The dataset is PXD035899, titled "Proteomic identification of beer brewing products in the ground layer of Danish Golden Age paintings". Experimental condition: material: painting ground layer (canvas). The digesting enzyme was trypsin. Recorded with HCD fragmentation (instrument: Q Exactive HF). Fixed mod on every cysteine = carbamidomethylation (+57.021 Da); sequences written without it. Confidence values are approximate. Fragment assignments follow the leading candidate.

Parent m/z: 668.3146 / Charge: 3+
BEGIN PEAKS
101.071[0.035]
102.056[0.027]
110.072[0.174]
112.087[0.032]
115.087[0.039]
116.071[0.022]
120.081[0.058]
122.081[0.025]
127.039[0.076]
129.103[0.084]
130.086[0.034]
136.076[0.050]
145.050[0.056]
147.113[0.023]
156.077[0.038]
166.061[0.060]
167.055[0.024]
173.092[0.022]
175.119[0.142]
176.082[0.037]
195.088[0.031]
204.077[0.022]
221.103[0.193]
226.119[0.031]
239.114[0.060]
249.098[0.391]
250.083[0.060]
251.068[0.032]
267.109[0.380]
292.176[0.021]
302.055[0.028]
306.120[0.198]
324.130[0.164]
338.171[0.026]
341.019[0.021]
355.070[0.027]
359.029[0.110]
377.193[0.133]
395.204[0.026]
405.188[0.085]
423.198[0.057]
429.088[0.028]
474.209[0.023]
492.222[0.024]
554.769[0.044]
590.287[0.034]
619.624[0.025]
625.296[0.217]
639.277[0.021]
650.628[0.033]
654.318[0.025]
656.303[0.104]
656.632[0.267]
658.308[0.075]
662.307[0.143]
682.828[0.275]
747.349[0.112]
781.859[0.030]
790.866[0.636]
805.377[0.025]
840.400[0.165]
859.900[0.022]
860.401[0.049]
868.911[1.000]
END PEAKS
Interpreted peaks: 175.119 -> y1; 338.171 -> y5^2+; 554.769 -> y10^2+; 590.287 -> y11^2+; 654.318 -> y12^2+; 682.828 -> y13^2+; 747.349 -> y14^2+; 790.866 -> y15^2+; 840.400 -> y16^2+; 868.911 -> y17^2+; 625.296 -> y18^3+; 267.109 -> b2; 324.130 -> b3; 423.198 -> b4; 639.277 -> b6; 658.308 -> y5-NH3; 805.377 -> y6-NH3; 781.859 -> y15-H2O^2+; 859.900 -> y17-H2O^2+; 860.401 -> y17-NH3^2+; 249.098 -> b2-H2O; 306.120 -> b3-H2O; 405.188 -> b4-H2O; 492.222 -> b5-H2O; 102.056 -> a1; 239.114 -> a2; 395.204 -> a4; 662.307 -> precursor-H2O^3+; 195.088 -> int(HG); 101.071 -> Q immonium; 110.072 -> H immonium; 112.087 -> R-NH3 immonium; 120.081 -> F immonium
Best hit: EHGVSEGQAGTGAFPSCRR, very high
Mods: only the fixed ones | Molecular formula: C81H127N29O29S | Mass error: +7.2 ppm | Share of listed intensity explained: 73% | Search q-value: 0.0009 | Measured neutral mass: 2001.922 Da